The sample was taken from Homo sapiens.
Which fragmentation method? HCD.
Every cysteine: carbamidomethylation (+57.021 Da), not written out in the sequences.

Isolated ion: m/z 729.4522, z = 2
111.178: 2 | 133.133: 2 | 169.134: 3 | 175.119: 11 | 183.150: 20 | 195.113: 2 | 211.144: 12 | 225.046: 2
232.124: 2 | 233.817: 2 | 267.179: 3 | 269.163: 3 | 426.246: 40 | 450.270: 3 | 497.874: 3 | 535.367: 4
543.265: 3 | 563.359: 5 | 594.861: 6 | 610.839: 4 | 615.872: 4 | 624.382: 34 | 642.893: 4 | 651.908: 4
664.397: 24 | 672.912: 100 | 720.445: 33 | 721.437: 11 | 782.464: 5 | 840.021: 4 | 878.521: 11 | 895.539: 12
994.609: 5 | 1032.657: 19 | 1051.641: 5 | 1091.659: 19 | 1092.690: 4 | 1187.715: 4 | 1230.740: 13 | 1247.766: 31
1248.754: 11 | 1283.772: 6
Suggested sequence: LPPVGVLSLRPPGR (very high, 99%)
Modified residues: none
Elemental formula: C67H116N20O16
Calculated mass: 1456.8878 Da
Explained intensity: 80%
Protein match: Tuberoinfundibular peptide of 39 residues (PTH2, Q96A98)
Position in protein: 36-49
Taxon: Homo sapiens
Observed mass: 1456.890 Da
Ions assigned:
111.178: 2 = ? | 133.133: 2 = ? | 169.134: 3 = ? | 175.119: 11 = y1 | 183.150: 20 = a2 | 195.113: 2 = internal PP | 211.144: 12 = b2 | 225.046: 2 = ?
232.124: 2 = ? | 233.817: 2 = ? | 267.179: 3 = ? | 269.163: 3 = ? | 426.246: 40 = y4 | 450.270: 3 = internal PPVGV | 497.874: 3 = ? | 535.367: 4 = ?
543.265: 3 = ? | 563.359: 5 = b6 | 594.861: 6 = ? | 610.839: 4 = ? | 615.872: 4 = y12-NH3²⁺ | 624.382: 34 = y12²⁺ | 642.893: 4 = ? | 651.908: 4 = ?
664.397: 24 = y13-NH3²⁺ | 672.912: 100 = y13²⁺ | 720.445: 33 = precursor-H2O²⁺ | 721.437: 11 = ? | 782.464: 5 = y7 | 840.021: 4 = ? | 878.521: 11 = y8-NH3 | 895.539: 12 = y8
994.609: 5 = y9 | 1032.657: 19 = b10 | 1051.641: 5 = y10 | 1091.659: 19 = ? | 1092.690: 4 = ? | 1187.715: 4 = ? | 1230.740: 13 = y12-NH3 | 1247.766: 31 = y12
1248.754: 11 = ? | 1283.772: 6 = b13